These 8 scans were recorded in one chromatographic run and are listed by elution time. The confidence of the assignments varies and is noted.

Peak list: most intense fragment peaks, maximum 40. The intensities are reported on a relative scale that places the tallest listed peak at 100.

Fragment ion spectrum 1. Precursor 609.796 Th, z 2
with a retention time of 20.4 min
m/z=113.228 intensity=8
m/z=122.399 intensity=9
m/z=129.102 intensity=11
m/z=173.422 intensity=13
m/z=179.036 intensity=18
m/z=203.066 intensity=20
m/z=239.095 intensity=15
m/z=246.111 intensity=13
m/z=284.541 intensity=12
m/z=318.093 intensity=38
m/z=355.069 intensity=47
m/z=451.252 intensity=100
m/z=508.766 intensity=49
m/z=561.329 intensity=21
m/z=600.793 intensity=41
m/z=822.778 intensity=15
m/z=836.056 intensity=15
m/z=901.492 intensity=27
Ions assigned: y4 561.329 | y7 901.492 | y7 2+ 451.252 | y8 2+ 508.766 | b2 203.066 | b3 318.093 | y1-H2O 129.102 | prec-H2O 2+ 600.793
Possible identities:
1. SDDPDKVK(+58.01)EK [0.35]

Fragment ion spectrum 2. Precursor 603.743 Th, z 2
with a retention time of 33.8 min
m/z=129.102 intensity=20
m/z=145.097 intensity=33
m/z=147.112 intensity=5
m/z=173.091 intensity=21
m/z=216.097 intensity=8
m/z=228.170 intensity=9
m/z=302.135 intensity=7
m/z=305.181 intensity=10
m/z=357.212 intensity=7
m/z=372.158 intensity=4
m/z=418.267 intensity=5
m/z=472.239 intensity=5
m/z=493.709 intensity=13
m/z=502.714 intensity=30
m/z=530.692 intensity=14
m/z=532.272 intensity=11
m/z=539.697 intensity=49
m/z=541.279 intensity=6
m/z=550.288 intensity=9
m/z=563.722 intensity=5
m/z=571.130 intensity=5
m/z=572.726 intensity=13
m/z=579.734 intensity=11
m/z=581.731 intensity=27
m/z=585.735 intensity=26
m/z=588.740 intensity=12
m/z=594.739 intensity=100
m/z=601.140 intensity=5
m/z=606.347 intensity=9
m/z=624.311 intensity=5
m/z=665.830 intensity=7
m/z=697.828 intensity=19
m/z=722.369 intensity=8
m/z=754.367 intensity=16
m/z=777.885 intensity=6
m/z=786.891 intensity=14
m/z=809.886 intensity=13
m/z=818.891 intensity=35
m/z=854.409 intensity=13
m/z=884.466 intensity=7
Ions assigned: y1 147.112 | y3 305.181 | y4 418.267 | y6 606.347 | y10 2+ 502.714 | b6 601.140 | y1-H2O 129.102 | y10-H2O 2+ 493.709 | prec-H2O 2+ 594.739
Possible identities:
1. SDSASDTSISAK with a calcium ion in place of two protons (+37.947 Da) (unlocalised) [0.40]

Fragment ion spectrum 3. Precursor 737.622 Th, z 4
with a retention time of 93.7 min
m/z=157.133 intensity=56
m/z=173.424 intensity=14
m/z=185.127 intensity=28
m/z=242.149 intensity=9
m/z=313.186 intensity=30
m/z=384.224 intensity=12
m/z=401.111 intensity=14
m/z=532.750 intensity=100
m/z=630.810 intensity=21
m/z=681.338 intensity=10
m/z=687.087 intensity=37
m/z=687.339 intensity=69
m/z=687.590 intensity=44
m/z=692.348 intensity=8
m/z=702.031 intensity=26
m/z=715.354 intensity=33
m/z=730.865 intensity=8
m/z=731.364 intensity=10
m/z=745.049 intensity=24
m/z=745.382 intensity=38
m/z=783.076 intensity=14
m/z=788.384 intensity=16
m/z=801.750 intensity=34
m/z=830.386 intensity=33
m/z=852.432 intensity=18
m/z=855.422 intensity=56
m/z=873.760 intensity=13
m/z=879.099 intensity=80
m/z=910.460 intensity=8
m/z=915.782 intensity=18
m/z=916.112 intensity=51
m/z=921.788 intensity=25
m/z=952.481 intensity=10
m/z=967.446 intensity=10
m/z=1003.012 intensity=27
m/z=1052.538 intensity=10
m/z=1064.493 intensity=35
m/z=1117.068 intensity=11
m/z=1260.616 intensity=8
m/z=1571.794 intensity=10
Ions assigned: y7 830.386 | y8 967.446 | y9 1064.493 | y9 2+ 532.750 | y11 1260.616 | y11 2+ 630.810 | y12 2+ 681.338 | y13 2+ 730.865 | y14 2+ 788.384 | y15 2+ 852.432 | y17 2+ 952.481 | y18 2+ 1003.012 | y19 2+ 1052.538 | y19 3+ 702.031 | y22 3+ 801.750 | y23 3+ 855.422 | y24 3+ 879.099 | y25 3+ 921.788 | b2 185.127 | b3 313.186 | b4 384.224 | b7 715.354 | b21 2+ 1117.068 | b21 3+ 745.049 | a2 157.133 | int LQ 242.149 | y13 2+ isotope 731.364 | b21 3+ isotope 745.382
Possible identities:
1. ALQAC[+58.0055]GLEVTSIKDVTPVPHN[+0.9840]GC[+58.0055]RPPK [0.90]

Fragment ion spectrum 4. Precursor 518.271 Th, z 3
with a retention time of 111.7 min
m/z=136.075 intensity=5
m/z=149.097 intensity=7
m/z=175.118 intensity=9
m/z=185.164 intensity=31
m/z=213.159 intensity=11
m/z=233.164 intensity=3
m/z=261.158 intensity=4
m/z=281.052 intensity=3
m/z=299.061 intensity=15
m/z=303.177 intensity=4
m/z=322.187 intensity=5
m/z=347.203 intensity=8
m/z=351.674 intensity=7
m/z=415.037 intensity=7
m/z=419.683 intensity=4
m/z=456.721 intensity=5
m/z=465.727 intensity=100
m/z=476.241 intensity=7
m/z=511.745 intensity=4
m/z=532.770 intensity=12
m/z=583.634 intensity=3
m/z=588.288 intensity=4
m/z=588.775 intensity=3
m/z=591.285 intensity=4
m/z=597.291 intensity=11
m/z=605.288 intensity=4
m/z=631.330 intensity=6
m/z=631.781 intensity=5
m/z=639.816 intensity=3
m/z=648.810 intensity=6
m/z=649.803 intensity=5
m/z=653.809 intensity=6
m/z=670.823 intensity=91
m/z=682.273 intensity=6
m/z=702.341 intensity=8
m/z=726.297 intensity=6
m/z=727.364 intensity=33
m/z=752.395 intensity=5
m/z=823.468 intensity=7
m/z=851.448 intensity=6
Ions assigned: y1 175.118 | y3 347.203 | y4 476.241 | y5 605.288 | y6 702.341 | y6 2+ 351.674 | y11 2+ 597.291 | y12 2+ 670.823 | y13 2+ 727.364 | b2 213.159 | b7 752.395 | y9-NH3 2+ 456.721 | y11-H2O 2+ 588.288 | y11-NH3 2+ 588.775 | a2 185.164 | int LF-CO 233.164 | int LF 261.158
Possible identities:
1. VLFEIAGVPEETAR with a sodium ion in place of a proton (+21.982 Da); the site is not settled [0.90]

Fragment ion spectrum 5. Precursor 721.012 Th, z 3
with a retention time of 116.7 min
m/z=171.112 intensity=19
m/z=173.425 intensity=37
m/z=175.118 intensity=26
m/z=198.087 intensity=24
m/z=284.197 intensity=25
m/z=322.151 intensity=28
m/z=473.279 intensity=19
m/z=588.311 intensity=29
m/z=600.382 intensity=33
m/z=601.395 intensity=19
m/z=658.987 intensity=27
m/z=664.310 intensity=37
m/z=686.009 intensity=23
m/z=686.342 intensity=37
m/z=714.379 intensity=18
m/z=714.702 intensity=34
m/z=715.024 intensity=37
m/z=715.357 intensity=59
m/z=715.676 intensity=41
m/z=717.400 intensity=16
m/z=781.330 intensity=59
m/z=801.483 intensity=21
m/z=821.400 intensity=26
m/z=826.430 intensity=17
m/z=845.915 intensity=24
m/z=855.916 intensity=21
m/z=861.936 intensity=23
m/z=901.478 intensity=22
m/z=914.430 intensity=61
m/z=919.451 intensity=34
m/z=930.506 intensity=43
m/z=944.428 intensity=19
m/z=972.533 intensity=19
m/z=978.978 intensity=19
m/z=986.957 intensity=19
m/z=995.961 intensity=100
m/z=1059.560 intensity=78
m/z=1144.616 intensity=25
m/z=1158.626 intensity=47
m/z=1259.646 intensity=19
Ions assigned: no ion series assigned
Possible identities: not identified

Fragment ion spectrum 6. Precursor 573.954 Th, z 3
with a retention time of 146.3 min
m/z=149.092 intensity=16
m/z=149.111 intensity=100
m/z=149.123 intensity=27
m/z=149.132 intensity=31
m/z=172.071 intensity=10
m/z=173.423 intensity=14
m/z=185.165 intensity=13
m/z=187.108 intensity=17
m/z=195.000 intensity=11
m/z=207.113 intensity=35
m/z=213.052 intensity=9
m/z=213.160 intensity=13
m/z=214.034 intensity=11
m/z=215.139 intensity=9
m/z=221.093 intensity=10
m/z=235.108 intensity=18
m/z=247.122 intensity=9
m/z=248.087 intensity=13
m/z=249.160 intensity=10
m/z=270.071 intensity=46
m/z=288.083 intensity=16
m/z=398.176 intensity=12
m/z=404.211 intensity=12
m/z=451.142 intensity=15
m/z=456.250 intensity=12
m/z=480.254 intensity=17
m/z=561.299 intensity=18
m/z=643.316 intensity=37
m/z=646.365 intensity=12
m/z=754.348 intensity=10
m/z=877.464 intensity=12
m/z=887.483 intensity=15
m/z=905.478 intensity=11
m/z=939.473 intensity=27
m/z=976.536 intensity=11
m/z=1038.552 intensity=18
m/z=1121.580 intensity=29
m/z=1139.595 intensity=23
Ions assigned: y2 248.087 | b2 235.108 | b3 398.176 | b7 939.473 | b8 1038.552 | b9 1139.595 | y3-NH3 288.083 | y4-NH3 451.142 | b9-H2O 1121.580 | b9-H2O 2+ 561.299 | a2 207.113
Possible identities:
1. YAYLEK(+58.01)LVTLYGND [0.35]

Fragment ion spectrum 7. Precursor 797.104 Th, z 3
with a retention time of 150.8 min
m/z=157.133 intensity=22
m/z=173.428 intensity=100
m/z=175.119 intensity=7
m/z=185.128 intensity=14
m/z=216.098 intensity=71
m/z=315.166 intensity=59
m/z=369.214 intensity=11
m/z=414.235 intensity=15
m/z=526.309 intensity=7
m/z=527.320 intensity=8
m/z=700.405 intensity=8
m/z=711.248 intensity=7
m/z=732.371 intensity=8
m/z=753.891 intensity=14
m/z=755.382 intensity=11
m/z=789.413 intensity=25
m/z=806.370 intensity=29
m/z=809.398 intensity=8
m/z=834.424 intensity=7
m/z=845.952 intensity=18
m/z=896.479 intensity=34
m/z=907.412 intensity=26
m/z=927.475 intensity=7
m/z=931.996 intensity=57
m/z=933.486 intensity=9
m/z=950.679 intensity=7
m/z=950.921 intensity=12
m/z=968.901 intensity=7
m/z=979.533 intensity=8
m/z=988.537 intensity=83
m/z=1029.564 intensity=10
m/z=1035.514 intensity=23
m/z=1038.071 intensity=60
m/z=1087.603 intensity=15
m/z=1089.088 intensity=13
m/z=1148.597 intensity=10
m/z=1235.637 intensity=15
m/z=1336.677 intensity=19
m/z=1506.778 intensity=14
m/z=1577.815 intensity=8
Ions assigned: no ion series assigned
Possible identities: no confident match

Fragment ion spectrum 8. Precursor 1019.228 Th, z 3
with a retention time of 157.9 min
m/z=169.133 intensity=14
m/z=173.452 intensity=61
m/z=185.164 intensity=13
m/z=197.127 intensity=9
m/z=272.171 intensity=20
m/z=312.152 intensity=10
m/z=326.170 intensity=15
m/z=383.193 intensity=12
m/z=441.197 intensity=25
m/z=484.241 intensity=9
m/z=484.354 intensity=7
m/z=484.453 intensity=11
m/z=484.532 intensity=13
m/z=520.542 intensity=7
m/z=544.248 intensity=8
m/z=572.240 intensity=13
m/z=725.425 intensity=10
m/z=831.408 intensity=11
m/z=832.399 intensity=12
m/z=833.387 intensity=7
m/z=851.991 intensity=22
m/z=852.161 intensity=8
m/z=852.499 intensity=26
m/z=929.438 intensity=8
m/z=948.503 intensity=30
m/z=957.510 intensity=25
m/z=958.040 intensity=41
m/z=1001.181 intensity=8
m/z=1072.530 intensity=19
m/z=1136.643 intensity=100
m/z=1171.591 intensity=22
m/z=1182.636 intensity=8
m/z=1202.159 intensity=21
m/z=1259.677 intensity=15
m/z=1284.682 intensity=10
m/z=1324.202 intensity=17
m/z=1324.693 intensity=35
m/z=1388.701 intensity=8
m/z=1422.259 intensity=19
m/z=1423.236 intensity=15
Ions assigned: y7 725.425 | y16 2+ 851.991 | y18 2+ 958.040 | y21 2+ 1136.643 | y22 2+ 1202.159 | y23 2+ 1259.677 | y24 2+ 1324.202 | y26 2+ 1422.259 | y26 3+ 948.503 | a2 185.164 | int PVE 326.170 | int LPN(+0.98)G 383.193 | int PVED 441.197 | int PVEDM 572.240 | y16 2+ isotope 852.499 | y24 2+ isotope 1324.693
Possible identities:
1. VLPVEDMPFLPN(+0.98)GRPLDIVLNPLGVPSR [0.80]
2. VLPVEDMPFLPNGRPLDIVLN(+0.98)PLGVPSR [0.05]
The peaks do not settle the modification site.

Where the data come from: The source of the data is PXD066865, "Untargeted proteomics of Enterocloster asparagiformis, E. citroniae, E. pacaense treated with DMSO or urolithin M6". Experimental condition: material: cell lysate; treatment: vehicle (DMSO); time: 4 h. Proteolysis was carried out with trypsin. The data come from Orbitrap Fusion.